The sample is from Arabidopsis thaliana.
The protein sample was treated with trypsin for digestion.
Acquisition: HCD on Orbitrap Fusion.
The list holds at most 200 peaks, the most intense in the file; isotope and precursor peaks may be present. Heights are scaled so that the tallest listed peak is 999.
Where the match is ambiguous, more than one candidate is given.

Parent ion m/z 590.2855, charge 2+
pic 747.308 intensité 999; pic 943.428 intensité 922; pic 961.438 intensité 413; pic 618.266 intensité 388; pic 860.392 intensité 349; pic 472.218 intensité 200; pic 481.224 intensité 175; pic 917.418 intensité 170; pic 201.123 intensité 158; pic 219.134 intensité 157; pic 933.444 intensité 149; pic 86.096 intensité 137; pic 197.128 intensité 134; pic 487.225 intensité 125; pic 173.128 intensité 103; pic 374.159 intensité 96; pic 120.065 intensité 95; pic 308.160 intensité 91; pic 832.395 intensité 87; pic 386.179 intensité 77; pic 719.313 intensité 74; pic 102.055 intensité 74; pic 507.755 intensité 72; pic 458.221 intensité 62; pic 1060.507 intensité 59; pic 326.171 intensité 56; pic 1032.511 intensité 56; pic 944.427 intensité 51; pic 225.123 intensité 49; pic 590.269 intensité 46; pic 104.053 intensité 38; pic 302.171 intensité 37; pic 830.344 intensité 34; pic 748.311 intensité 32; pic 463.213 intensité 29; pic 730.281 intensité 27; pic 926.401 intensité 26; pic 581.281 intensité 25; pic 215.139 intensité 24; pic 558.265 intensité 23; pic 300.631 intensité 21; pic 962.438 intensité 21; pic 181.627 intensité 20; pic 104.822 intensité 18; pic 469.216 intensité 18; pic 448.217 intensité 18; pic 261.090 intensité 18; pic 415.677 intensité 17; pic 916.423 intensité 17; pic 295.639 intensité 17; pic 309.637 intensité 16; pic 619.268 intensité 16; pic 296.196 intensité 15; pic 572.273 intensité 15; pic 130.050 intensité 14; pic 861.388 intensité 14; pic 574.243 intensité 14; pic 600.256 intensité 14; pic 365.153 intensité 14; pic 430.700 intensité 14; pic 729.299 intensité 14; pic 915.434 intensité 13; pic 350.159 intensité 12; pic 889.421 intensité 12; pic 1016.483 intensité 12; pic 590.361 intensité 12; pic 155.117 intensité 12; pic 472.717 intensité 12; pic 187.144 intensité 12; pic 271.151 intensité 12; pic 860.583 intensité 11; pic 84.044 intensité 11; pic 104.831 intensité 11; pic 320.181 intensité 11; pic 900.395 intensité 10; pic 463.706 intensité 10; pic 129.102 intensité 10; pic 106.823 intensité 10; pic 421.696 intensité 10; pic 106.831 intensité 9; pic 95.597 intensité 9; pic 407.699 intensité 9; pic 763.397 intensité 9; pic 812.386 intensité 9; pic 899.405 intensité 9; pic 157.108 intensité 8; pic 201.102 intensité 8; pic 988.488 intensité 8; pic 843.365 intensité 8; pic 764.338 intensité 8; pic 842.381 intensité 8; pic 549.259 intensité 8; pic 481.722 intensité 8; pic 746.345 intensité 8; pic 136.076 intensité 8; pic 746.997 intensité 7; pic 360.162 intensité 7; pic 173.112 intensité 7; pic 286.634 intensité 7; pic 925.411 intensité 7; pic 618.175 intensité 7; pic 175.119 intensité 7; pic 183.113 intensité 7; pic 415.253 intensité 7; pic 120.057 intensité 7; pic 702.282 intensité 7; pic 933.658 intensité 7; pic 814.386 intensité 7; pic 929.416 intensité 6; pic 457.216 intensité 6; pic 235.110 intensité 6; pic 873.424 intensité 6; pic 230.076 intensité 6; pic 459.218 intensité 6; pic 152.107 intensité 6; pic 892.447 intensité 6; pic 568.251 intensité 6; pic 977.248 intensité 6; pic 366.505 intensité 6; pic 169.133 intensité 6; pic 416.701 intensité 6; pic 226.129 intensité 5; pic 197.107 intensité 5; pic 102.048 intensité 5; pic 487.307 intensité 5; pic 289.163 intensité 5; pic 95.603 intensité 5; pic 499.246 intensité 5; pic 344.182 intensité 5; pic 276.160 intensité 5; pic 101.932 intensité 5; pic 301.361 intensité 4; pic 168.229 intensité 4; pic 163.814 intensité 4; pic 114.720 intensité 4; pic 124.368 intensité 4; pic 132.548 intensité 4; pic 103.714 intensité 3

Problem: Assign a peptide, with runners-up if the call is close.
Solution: {"RNDTMELTVT": "very high, 99%"}

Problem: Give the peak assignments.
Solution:
120.065  y1 +T
219.134  y2 +V
320.181  y3 +T
271.151  b2 +RN
386.179  b3 +D
487.225  b4 +T
618.266  b5 +M
309.637  b5(2+)
747.308  b6 +E
374.159  b6(2+)
860.392  b7 +L
430.700  b7(2+)
961.438  b8 +T
481.224  b8(2+)
1060.507  b9 +V
102.055  y1-H2O
201.123  y2-H2O
302.171  y3-H2O
415.253  y4-H2O
469.216  b4-H2O
600.256  b5-H2O
300.631  b5-H2O(2+)
729.299  b6-H2O
730.281  b6-NH3
365.153  b6-H2O(2+)
842.381  b7-H2O
843.365  b7-NH3
421.696  b7-H2O(2+)
943.428  b8-H2O
472.218  b8-H2O(2+)
590.269  a5
719.313  a6
832.395  a7
933.444  a8
1032.511  a9
581.281  p-H2O(2+)
187.144  internal LT-CO
197.128  internal LT-H2O
215.139  internal LT
230.076  internal ND
261.090  internal ME
326.171  internal ELT-H2O
344.182  internal ELT
84.044  immonium E-H2O
86.096  immonium L/I
104.053  immonium M
472.717  b8-H2O(2+)+i
481.722  b8(2+)+i
619.268  b5+i
748.311  b6+i
861.388  b7+i
944.427  b8-H2O+i
962.438  b8+i

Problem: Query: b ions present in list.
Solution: b2, b3, b4, b5, b6, b7, b8 and b9.

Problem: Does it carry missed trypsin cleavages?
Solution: Cleavage did not occur after R1; the total is 1.

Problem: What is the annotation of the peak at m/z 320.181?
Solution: That peak, m/z 320.181, is y3: the last 3 residues (TVT), charge 1+.